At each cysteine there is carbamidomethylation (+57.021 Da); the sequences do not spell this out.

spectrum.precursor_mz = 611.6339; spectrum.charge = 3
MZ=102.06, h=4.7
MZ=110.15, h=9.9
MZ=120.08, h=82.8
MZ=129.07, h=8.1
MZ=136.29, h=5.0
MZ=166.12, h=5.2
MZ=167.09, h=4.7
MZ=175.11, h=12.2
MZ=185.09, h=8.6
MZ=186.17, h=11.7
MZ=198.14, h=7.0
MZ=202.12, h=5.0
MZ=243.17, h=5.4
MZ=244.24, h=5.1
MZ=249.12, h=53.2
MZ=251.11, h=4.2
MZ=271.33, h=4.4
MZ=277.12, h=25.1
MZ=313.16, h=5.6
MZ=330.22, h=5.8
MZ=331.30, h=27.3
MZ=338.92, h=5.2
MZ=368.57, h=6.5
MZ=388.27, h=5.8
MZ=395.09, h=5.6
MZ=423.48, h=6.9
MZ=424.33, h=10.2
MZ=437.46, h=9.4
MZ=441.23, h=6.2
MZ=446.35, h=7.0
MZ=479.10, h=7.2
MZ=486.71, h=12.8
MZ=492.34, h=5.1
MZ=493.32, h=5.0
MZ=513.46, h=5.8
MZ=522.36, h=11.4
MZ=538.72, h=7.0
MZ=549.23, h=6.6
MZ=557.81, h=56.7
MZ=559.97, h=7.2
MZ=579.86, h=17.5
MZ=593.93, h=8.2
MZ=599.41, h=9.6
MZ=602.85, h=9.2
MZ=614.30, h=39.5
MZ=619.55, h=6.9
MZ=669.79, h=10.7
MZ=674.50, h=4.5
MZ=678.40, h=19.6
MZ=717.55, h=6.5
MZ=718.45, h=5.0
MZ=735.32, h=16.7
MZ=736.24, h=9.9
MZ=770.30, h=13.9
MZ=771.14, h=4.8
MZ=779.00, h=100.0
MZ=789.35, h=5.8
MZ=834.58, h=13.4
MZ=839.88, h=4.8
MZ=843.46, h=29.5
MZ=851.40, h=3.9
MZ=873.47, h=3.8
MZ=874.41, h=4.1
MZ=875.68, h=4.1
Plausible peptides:
1) FESNQLAANSPVEDRR, 99%
Modifications: none; Precursor error: -0.8 ppm; Backbone bonds with an ion: 11 of 15; Order not fixed by the main ion series: F1-E2, N9-P11, V12-E13
What each peak is: 175.11 is y(1), 331.30 is y(2), 446.35 is y(3), 674.50 is y(5), 486.71 is y(8) 2+, 522.36 is y(9) 2+, 557.81 is y(10) 2+, 614.30 is y(11) 2+, 678.40 is y(12) 2+, 735.32 is y(13) 2+, 779.00 is y(14) 2+, 277.12 is b(2), 313.16 is y(2)-H2O, 834.58 is y(15)-H2O 2+, 249.12 is a(2), 843.46 is y(15) 2+ or b(8)-H2O, 120.08 is imm(F)

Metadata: For digestion, trypsin was used. The instrument used was Orbitrap Fusion Lumos. Fragment m/z values are accurate only to about 0.5.